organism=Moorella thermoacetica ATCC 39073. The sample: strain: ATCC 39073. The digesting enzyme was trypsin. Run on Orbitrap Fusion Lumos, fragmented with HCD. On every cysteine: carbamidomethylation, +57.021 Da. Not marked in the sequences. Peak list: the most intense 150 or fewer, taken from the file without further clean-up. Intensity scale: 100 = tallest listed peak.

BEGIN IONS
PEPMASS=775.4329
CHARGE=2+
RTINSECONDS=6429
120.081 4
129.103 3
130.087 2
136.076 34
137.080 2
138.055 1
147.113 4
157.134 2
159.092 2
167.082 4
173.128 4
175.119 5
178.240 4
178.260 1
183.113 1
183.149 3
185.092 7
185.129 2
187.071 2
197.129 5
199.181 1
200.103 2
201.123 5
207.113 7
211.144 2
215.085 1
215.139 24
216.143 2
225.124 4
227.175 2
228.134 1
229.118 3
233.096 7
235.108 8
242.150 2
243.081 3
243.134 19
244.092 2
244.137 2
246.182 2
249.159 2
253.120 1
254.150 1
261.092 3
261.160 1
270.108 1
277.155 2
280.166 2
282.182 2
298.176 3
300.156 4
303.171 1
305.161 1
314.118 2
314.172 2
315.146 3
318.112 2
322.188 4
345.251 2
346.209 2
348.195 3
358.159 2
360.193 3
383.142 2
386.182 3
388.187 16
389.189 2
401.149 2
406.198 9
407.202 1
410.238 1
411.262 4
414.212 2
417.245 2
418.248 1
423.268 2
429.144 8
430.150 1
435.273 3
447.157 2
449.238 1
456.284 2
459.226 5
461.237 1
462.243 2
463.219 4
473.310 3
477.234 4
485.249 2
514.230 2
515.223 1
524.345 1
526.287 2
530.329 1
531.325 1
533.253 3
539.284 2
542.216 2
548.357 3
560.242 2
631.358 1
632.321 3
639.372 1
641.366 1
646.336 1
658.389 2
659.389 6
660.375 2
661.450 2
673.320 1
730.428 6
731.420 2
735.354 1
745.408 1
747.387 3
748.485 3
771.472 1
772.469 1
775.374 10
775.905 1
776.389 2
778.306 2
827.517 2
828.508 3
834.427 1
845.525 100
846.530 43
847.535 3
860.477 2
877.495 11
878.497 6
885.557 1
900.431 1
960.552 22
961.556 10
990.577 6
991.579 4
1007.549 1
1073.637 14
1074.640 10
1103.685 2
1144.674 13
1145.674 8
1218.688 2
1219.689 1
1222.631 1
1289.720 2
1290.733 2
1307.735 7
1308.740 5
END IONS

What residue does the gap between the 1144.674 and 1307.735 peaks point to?
Peak-to-peak difference 163.061; matches tyrosine (Y), residue mass 163.063.

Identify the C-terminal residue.
Arginine, written R.

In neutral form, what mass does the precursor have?
Computed: 1548.851 Da. Method: (m/z − 1.00728) × 2.

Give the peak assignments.
ion	m/z
y1	175.119
y2	322.188
y3	435.273
y4	548.357
y7	845.525
y7++	423.268
y8	960.552
y9	1073.637
y10	1144.674
y11	1307.735
b2	243.134
b3	406.198
b4	477.234
y2-NH3	305.161
y4-NH3	531.325
y7-H2O	827.517
y11-H2O	1289.720
b2-H2O	225.124
b3-H2O	388.187
b4-H2O	459.226
a2	215.139
a4	449.238
int. AL-CO	157.134
int. PS-H2O	167.082
int. SL-CO	173.128
int. SL-H2O	183.113
int. PS	185.092
int. AL	185.129
int. LL-CO	199.181
int. SL	201.123
int. YA-CO	207.113
int. LL	227.175
int. LD	229.118
int. YA	235.108
int. LY-CO	249.159
int. IF	261.160
int. LY	277.155
int. PSL-H2O	280.166
int. PSL	298.176
int. ALD	300.156
int. LYA	348.195
int. PSLL	411.262
int. YALD	463.219
int. PSLLI	524.345
imm F	120.081
imm Y	136.076
imm Y M+1	137.080
a2 M+1	216.143
b2 M+1	244.137
b3-H2O M+1	389.189
b3 M+1	407.202
y7 M+1	846.530
y7 M+2	847.535
y8 M+1	961.556
y9 M+1	1074.640
y10 M+1	1145.674
y11-H2O M+1	1290.733
y11 M+1	1308.740

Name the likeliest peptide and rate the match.
* ELYALDPSLLIFR | 99%
Likely co-fragmented peptide: EMADLLFAWQVVK (2+, m/z 775.41): y1 147.113, y2 246.182, b2 261.092, y3 345.251, b4 447.157, y4 473.310, b5 560.242, y5 659.389, b6 673.320, y6 730.428, y7 877.495, y8 990.577, y10 1218.688